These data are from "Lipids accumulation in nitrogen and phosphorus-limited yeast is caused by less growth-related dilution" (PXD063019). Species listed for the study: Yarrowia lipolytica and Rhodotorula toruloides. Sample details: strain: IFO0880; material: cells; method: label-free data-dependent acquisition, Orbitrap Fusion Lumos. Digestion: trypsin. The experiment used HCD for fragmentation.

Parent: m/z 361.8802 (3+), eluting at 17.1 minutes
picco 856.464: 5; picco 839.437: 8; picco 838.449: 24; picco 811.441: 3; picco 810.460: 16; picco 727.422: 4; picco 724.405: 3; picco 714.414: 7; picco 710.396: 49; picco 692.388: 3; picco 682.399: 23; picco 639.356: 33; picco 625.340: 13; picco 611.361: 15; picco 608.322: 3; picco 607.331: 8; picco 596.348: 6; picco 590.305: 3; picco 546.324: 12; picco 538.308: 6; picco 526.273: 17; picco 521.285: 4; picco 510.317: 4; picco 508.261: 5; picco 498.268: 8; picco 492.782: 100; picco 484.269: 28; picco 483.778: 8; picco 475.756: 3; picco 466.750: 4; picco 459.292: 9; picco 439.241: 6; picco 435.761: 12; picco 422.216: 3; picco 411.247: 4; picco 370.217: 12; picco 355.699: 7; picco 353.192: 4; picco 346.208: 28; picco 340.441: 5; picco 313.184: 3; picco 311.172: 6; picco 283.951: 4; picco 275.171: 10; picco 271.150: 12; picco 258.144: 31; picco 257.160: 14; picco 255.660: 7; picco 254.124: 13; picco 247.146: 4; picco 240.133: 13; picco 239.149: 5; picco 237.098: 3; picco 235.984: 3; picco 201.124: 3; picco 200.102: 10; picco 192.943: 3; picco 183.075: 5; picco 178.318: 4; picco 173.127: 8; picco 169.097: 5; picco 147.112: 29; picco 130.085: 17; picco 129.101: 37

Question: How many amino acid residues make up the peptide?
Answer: The peptide has 10 residues.

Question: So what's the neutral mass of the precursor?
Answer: From (m/z − 1.00728) × 3 we get 1082.619 Da.

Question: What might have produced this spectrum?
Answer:
  VNRPASLAQK (near certain)

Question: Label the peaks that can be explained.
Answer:
mz,ion
129.101,y1-H2O
130.085,y1-NH3
147.112,y1
169.097,int PA
173.127,int SL-CO
200.102,int AQ
201.124,int SL
257.160,y2-H2O
258.144,y2-NH3
271.150,int NR
275.171,y2
313.184,int LAQ
346.208,y3
353.192,b3-NH3
370.217,b3
435.761,y8++
439.241,int NRPA
459.292,y4
483.778,y9-H2O++
484.269,y9-NH3++
492.782,y9++
510.317,a5
521.285,b5-NH3
538.308,b5
546.324,y5
607.331,b6-H2O
625.340,b6
714.414,y7